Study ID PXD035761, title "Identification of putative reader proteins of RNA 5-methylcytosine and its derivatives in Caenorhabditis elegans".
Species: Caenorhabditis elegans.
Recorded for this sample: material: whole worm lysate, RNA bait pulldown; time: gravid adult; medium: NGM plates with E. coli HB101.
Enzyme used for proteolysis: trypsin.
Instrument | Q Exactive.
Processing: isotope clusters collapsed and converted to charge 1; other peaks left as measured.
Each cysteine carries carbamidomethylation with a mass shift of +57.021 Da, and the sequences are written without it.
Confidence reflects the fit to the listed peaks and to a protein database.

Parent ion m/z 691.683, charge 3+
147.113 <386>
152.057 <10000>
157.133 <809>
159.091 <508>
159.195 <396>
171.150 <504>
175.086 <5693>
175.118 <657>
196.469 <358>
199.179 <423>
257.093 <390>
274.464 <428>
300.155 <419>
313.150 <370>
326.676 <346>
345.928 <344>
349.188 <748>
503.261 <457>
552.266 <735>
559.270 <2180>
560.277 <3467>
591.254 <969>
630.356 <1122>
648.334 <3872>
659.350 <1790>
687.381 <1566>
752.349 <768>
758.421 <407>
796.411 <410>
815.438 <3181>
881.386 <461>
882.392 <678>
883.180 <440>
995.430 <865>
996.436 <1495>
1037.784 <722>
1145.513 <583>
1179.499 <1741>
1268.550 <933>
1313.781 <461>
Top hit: TPTNPHPDDGLLGAGPSSALR [fairly confident]
PTMs: none
Formula: C88H141N27O31
Explained intensity: 15%
Protein's organism: Caenorhabditis elegans
Peak annotations:
- y9, 815.438
- y7, 687.381
- y6, 630.356
- y1, 175.118
- b11, 1145.513
- b3, 300.155
- y8, 758.421